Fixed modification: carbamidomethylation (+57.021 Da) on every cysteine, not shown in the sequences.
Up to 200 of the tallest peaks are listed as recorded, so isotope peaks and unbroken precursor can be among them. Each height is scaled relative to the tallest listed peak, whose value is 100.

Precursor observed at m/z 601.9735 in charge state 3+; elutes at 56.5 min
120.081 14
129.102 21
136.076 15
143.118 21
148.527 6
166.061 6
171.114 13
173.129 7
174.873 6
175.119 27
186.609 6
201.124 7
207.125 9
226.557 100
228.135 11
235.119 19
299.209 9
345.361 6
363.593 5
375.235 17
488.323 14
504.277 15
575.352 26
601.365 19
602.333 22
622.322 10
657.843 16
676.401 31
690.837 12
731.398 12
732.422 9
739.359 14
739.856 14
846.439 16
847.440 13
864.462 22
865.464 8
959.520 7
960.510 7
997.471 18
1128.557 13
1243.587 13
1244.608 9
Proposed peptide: LGGVPHDTYGMTSLSIR
Conf.: 0.99
Mods: none; Formula: C78H126N22O25S; Calculated mass: 1802.8985 Da; Intensity explained: 54%; Bonds covered: 13 of 16; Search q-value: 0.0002; Measured neutral mass: 1802.899 Da
Annotation:
136.08: immonium Y
143.12: a2
171.11: b2
173.13: internal SL-CO
175.12: y1
201.12: internal SL
207.13: internal PH-CO
228.14: b3
235.12: internal PH
375.24: y3
488.32: y4
575.35: y5
676.40: y6
690.84: y12²⁺
739.36: y13²⁺
739.86: y13²⁺ M+1
846.44: y8-H2O
847.44: y8-H2O M+1
864.46: y8
865.46: y8 M+1
997.47: b10
1128.56: y10
1243.59: y11

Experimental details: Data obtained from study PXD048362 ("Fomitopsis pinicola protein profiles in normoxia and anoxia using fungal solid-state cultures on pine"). Taxon: Fomitopsis pinicola. Proteins run briefly into SDS-PAGE, excised as a single band, trypsin digested; peptides analysed by LC-MS/MS on an Orbitrap (Q-Exactive HF / Exploris 480). enzyme=trypsin. For these measurements the instrument was Orbitrap Exploris 480.